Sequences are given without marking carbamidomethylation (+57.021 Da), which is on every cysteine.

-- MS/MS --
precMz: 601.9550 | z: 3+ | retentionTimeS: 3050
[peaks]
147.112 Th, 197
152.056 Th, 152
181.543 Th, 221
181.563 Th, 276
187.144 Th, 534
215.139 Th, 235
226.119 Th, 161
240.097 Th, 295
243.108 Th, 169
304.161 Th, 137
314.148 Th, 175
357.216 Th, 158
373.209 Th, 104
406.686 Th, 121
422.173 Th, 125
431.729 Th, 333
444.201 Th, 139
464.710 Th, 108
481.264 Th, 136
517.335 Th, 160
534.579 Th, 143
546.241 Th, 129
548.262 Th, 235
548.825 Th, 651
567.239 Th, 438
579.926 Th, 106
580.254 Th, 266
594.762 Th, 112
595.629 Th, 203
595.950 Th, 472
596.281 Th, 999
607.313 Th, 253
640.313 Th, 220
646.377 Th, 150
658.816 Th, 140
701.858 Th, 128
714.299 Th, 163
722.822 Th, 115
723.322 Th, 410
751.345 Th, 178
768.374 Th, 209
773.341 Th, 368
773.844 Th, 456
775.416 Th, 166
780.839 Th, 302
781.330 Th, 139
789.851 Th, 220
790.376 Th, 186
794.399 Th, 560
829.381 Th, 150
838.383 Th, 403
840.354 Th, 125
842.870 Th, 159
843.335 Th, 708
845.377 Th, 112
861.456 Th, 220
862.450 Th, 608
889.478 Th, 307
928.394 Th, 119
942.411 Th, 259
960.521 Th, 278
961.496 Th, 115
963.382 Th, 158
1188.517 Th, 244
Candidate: KPDEEDEVSEELKEK, 99%
Modifications: none | Chemical formula: C75H122N18O33 | Calculated mass: 1802.8422 Da | Intensity explained: 36% | Bond coverage: 9 of 14 | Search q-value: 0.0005 | Protein's organism: Mus musculus | Neutral mass: 1802.843 Da | Stretches of unproven order: D3-D6, L12-E14
Marked peaks:
| m/z | ion |
|---|---|
| 147.112 | y1+ |
| 422.173 | b7++ |
| 431.729 | y7++ |
| 481.264 | y8++ |
| 517.335 | y4+ |
| 595.950 | precursor-H2O+++ |
| 596.281 | precursor-NH3+++ |
| 646.377 | y5+ |
| 658.816 | y11-H2O++ |
| 714.299 | b6+ |
| 775.416 | y6+ |
| 780.839 | y13-H2O++ |
| 781.330 | y13-NH3++ |
| 789.851 | y13++ |
| 829.381 | b14++ |
| 838.383 | y14++ |
| 843.335 | b7+ |
| 862.450 | y7+ |
| 942.411 | b8+ |

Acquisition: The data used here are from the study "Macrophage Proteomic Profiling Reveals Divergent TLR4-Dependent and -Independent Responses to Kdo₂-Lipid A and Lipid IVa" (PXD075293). Sample species: Mus musculus. Sample details: strain: immortalized bone-marrow-derived macrophages (iBMDM); material: cells; genotype: wild type; treatment: Pam3CSK4 priming then transfected Kdo2-lipid A (double stimulation); time: 6 h priming then 24 h transfection. Proteins were digested with trypsin. Acquisition details: instrument LTQ Orbitrap Elite, fragmentation HCD.